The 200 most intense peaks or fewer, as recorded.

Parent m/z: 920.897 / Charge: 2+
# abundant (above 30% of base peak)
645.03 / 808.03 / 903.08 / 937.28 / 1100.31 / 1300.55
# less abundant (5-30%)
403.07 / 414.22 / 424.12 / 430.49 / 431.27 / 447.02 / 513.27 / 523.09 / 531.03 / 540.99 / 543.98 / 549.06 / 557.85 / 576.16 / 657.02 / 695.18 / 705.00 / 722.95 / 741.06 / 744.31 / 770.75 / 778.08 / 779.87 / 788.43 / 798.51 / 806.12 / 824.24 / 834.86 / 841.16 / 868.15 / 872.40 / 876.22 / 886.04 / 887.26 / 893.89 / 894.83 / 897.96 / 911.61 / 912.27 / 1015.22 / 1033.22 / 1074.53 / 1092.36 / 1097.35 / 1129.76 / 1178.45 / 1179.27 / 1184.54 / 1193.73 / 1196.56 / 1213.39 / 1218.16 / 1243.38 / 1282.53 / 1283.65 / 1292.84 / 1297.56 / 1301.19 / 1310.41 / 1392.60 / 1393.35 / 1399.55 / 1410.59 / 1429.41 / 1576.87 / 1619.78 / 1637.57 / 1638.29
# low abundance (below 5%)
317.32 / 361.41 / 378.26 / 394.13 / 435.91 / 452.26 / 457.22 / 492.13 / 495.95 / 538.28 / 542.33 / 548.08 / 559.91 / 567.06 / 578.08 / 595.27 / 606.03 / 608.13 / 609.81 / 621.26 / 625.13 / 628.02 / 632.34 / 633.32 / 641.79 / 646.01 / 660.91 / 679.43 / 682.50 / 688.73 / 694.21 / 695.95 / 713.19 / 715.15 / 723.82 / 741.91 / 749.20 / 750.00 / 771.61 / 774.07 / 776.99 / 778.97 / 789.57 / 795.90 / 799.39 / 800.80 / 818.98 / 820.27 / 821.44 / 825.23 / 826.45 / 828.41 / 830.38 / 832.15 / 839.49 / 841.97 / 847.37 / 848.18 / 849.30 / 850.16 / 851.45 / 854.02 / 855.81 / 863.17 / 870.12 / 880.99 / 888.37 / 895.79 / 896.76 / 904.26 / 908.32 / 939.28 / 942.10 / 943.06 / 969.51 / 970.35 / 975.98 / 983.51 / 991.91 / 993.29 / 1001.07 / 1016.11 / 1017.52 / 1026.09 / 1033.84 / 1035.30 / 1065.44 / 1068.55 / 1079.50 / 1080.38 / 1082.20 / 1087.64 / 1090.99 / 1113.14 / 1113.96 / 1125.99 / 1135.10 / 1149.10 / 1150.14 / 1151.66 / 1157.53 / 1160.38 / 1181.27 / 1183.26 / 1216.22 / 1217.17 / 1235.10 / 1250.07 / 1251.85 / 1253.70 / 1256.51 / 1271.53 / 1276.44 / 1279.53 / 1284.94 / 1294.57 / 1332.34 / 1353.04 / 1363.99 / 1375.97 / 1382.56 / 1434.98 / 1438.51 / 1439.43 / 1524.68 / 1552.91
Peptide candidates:
1. YTFESLYEYNQC(nem)R: 0.99
Modified residues: N-ethylmaleimide on C12; Molecular formula: C83H113N19O27S; Share of listed intensity explained: 35%; Measured neutral mass: 1839.779 Da
Matched peaks:
mz,ion
403.07,y2
531.03,y3
645.03,y4
808.03,y5
937.28,y6
1100.31,y7
1213.39,y8
1300.55,y9
1429.41,y10
540.99,b4
741.06,b6
1033.22,b8
1196.56,b9
1310.41,b10
1438.51,b11
779.87,y11-H2O++
523.09,b4-H2O
1015.22,b8-H2O
1178.45,b9-H2O
646.01,y4 isotope
741.91,b6 isotope
1016.11,b8-H2O isotope
1179.27,b9-H2O isotope
1439.43,b11 isotope

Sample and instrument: Proteolysis was carried out with trypsin. Spectra were acquired by CID fragmentation; the instrument was Orbitrap Fusion Lumos. Fragments were measured at unit resolution, so match them within 0.5 m/z.